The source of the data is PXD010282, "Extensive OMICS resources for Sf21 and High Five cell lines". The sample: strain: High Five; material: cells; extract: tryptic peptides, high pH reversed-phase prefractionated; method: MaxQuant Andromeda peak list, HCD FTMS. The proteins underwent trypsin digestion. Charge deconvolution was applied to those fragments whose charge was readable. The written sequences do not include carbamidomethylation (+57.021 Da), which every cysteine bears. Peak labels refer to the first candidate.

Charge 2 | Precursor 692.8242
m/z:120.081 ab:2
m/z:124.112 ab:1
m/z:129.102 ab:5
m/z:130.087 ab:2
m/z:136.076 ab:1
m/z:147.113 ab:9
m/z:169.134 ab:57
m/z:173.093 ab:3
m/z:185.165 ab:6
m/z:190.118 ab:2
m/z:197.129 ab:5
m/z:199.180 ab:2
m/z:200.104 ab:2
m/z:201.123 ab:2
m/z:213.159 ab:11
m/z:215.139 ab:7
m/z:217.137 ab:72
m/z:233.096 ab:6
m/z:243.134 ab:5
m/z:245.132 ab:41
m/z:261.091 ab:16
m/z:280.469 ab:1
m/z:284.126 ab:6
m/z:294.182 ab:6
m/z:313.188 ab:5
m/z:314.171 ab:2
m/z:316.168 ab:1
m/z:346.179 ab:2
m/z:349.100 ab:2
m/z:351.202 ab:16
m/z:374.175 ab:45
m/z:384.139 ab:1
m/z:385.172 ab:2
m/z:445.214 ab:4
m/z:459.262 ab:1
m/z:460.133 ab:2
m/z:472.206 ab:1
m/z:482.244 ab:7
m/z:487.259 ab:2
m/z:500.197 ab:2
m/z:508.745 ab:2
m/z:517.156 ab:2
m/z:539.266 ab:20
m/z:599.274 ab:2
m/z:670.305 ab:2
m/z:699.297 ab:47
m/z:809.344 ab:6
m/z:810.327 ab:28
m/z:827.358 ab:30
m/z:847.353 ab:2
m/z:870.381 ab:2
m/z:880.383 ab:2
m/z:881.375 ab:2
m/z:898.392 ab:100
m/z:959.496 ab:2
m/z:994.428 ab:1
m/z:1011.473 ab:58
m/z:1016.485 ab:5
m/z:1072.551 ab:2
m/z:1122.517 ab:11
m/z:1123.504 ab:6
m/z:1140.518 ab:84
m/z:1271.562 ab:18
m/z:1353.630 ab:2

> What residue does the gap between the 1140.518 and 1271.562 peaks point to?
They sit 131.044 apart, and that matches methionine (M) (residue mass 131.040).

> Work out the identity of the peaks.
147.113 is y1 +K | 294.182 is y2 +F | 351.202 is y3 +G | 482.244 is y4 +M | 539.266 is y5 +G | 699.297 is y6 +C | 827.358 is y7 +Q | 898.392 is y8 +A | 1011.473 is y9 +L | 1140.518 is y10 +E | 1271.562 is y11 +M | 245.132 is b2 +LM | 374.175 is b3 +E | 487.259 is b4 +L | 129.102 is y1-H2O | 130.087 is y1-NH3 | 810.327 is y7-NH3 | 1122.517 is y10-H2O | 217.137 is a2 | 346.179 is a3 | 459.262 is a4 | 200.104 is internal AQ | 215.139 is internal EL-CO | 233.096 is internal ME-CO | 243.134 is internal EL | 261.091 is internal ME | 313.188 is internal LAQ | 314.171 is internal ELA | 349.100 is internal CGM | 445.214 is internal MELA | 120.081 is immonium F

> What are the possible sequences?
LMELAQCGMGFK [0.99]

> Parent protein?
RNA helicase (LOC118272440, A0A9R0D8X8, Spodoptera frugiperda), residues 538 to 549; number of other genes with the same peptide: 2.